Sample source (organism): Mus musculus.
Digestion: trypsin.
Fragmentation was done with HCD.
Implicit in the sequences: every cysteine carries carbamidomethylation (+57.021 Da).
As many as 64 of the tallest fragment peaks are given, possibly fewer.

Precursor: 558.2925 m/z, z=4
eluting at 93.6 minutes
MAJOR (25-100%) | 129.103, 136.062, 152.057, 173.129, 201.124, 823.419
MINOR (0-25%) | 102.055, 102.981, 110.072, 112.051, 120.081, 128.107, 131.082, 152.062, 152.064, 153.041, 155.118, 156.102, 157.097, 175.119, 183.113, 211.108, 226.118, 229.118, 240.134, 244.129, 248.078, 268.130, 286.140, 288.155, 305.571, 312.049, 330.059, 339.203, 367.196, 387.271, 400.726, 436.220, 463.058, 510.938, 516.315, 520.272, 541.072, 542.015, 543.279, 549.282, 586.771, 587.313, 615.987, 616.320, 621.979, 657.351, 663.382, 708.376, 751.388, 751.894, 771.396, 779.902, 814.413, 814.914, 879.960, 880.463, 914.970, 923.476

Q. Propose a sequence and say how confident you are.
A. EVGVSISGSTVREEHFEVLR [0.99]

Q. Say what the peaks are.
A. 175.119 (y1+) | 387.271 (y3+) | 516.315 (y4+) | 663.382 (y5+) | 400.726 (y6++) | 657.351 (y10++) | 751.388 (y12++) | 779.902 (y13++) | 520.272 (y13+++) | 823.419 (y14++) | 549.282 (y14+++) | 879.960 (y15++) | 923.476 (y16++) | 615.987 (y16+++) | 229.118 (b2+) | 286.140 (b3+) | 771.396 (y13-NH3++) | 814.413 (y14-H2O++) | 914.970 (y16-NH3++) | 211.108 (b2-H2O+) | 268.130 (b3-H2O+) | 367.196 (b4-H2O+) | 102.055 (a1+) | 201.124 (a2+) | 129.103 (internal-VG-CO) | 157.097 (internal-VG) | 226.118 (internal-GVS-H2O) | 244.129 (internal-GVS) | 288.155 (internal-SIS) | 110.072 (imm. H) | 120.081 (imm. F) | 616.320 (y16+++ M+1) | 814.914 (y14-H2O++ M+1) | 880.463 (y15++ M+1)